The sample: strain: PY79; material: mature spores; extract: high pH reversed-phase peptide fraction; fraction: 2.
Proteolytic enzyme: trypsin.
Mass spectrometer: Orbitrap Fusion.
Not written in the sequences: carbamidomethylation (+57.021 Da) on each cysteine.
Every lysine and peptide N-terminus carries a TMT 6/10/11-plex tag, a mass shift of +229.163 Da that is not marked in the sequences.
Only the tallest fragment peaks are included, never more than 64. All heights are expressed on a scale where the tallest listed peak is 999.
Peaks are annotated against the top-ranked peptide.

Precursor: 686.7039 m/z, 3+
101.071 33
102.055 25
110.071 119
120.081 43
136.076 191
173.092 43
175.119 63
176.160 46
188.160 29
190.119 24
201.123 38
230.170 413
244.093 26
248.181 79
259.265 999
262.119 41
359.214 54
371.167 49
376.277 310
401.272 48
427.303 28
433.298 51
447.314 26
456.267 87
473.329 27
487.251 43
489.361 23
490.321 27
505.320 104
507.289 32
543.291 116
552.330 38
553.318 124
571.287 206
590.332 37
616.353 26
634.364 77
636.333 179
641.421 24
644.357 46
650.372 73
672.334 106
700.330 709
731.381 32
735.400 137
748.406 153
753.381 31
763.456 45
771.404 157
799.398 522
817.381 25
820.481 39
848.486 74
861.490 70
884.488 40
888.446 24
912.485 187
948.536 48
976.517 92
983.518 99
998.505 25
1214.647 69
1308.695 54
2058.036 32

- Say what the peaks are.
  376.28 = y1 +K | 505.32 = y2 +E | 634.36 = y3 +E | 748.41 = y4 +N | 861.49 = y5 +I | 976.52 = y6 +D | 571.29 = b3 +M[Oxidation]GH | 700.33 = b4 +E | 799.40 = b5 +V | 912.49 = b6 +L | 983.52 = b7 +A | 616.35 = y3-H2O | 731.38 = y4-NH3 | 507.29 = b3-CH4SO | 636.33 = b4-CH4SO | 735.40 = b5-CH4SO | 848.49 = b6-CH4SO | 543.29 = a3 | 672.33 = a4 | 771.40 = a5 | 884.49 = a6 | 244.09 = internal-NE | 102.06 = immonium E | 110.07 = immonium H | 230.17 = intact tag

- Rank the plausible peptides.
  M[Oxidation]GHEVLAVDINEEK
Confidence: 99%

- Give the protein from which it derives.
  Ktr system potassium uptake protein A (ktrA, O32080), residues 28 to 41.

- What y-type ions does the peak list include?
  y1, y2, y3, y4, y5 and y6.

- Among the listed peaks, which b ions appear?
  b3, b4, b5, b6 and b7.